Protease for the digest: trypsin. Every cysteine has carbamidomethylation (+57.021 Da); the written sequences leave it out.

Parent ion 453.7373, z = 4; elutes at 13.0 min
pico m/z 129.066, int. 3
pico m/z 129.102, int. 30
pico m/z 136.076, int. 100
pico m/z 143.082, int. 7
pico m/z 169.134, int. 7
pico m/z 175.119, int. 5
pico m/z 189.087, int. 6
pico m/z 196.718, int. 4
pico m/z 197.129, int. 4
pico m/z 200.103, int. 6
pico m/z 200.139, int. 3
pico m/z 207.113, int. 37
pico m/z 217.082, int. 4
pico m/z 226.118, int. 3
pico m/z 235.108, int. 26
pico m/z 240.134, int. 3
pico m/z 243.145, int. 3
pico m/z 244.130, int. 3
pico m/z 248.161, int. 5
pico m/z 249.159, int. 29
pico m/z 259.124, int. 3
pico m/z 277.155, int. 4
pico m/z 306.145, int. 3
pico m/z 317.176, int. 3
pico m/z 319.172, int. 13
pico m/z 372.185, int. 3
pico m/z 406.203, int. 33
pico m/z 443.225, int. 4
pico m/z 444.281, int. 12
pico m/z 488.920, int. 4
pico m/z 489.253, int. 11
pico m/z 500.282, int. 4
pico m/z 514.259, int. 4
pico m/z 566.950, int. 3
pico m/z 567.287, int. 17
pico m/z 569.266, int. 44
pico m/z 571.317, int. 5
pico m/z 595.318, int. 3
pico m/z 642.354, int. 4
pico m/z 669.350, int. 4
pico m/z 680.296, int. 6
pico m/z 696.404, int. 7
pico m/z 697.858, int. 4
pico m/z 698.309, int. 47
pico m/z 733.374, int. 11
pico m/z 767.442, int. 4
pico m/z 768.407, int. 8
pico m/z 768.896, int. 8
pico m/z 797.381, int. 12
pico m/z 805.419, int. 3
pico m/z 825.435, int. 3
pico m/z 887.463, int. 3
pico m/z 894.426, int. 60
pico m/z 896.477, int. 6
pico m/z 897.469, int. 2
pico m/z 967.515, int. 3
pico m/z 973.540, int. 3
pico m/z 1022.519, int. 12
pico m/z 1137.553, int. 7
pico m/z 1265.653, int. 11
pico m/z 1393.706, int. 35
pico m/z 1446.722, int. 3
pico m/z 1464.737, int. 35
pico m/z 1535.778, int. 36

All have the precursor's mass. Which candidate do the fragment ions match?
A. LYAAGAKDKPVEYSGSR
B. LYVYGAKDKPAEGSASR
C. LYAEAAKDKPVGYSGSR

Option: A; peptide: LYAAGAKDKPVEYSGSR. The b and y ions that match come to 16 for A, 5 for B and 10 for C.

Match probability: 0.99
Matched peaks: {"129.066": "AG internal", "136.076": "Imm-Y", "143.082": "AA internal", "169.134": "PV-CO internal", "175.119": "y1", "197.129": "PV internal", "200.103": "AAG internal", "200.139": "AK internal", "207.113": "YA-CO internal", "235.108": "YA internal", "244.130": "KD internal", "249.159": "a2", "277.155": "b2", "306.145": "YAA internal", "319.172": "y3", "372.185": "GAKD internal", "406.203": "y4", "488.920": "y14+++", "566.950": "y16+++", "569.266": "y5", "680.296": "y6-H2O", "698.309": "y6", "797.381": "y7", "894.426": "y8", "1022.519": "y9", "1137.553": "y10", "1265.653": "y11", "1393.706": "y13", "1446.722": "y14-H2O", "1464.737": "y14", "1535.778": "y15"}